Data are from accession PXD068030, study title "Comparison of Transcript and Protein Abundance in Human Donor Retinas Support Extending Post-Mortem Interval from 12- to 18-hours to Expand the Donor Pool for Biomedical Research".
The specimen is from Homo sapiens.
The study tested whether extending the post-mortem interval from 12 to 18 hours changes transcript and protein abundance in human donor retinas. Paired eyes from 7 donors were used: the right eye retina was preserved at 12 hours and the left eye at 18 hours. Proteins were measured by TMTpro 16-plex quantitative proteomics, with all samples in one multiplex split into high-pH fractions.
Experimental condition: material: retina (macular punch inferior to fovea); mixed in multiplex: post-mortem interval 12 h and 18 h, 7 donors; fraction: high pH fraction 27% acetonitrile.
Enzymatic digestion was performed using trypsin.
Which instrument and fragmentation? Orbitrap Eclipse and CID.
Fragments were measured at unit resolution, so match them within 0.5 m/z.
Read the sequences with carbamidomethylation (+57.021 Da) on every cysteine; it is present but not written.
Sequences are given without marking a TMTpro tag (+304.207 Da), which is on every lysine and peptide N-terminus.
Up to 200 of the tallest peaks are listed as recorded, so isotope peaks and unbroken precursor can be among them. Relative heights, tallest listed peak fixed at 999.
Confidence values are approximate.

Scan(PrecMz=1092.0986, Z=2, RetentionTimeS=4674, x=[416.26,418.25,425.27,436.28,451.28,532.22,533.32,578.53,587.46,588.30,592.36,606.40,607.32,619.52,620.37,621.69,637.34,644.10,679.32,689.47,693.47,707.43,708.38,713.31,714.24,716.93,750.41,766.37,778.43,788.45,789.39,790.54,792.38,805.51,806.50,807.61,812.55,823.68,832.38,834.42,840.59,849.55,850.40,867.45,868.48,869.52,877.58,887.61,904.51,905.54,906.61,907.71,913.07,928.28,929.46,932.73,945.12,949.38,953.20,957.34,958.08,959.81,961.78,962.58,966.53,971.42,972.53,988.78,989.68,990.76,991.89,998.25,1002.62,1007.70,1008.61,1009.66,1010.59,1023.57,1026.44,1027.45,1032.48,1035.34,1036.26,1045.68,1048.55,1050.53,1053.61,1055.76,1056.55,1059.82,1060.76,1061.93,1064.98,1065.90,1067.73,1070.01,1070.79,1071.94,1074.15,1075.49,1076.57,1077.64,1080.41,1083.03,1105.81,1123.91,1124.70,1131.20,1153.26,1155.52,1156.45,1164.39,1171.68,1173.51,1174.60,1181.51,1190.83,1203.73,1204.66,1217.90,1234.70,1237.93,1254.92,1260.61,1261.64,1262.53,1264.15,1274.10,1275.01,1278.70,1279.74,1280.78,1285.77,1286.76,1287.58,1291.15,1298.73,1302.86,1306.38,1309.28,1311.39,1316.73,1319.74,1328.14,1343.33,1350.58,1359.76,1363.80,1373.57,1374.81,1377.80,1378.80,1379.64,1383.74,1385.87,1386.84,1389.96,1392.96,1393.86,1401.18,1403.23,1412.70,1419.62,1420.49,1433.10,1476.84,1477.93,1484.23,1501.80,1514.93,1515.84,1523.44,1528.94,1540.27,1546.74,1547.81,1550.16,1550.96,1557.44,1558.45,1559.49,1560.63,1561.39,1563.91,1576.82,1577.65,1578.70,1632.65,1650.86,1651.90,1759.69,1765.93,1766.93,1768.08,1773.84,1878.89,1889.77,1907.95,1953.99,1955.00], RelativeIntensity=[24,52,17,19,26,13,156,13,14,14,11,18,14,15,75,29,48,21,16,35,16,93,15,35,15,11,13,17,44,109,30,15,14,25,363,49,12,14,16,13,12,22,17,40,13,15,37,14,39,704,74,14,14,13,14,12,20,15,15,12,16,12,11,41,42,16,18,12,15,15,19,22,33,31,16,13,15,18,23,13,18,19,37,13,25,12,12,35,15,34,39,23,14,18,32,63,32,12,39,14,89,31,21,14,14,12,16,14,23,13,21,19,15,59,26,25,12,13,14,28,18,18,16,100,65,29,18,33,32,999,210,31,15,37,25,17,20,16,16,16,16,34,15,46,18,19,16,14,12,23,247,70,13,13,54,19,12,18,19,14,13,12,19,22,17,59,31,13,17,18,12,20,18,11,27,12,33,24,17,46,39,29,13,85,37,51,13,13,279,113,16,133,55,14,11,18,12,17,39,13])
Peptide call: LDSSVVPNTVTEFTITR (0.99)
Modified residues: only the fixed ones; Elemental formula: C90[13C]7H160N22[15N]2O32; Calculated mass: 2182.1806 Da; Bonds covered: 11 of 16; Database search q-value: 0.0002; Protein match: Tenascin-R (TNR, Q92752); Location: 906-922; Measured neutral mass: 2182.183 Da; Stretches of unproven order: T11-E12, F13-R17
Ions assigned:
418.25	b1
533.32	b2
637.34	y5
707.43	b4
708.38	b4 13C
778.43	a5
788.45	b5-H2O
789.39	b5-H2O 13C
806.50	b5
807.61	b5 13C
849.55	y7-H2O
867.45	y7
868.48	y7 13C
877.58	a6
905.54	b6
906.61	b6 13C
966.53	y8
1002.62	b7
1067.73	y9
1260.61	y11-H2O
1278.70	y11
1279.74	y11 13C
1298.73	b10-H2O
1316.73	b10
1377.80	y12
1378.80	y12 13C
1476.84	y13
1477.93	y13 13C
1563.91	y14
1650.86	y15
1651.90	y15 13C
1765.93	y16
1766.93	y16 13C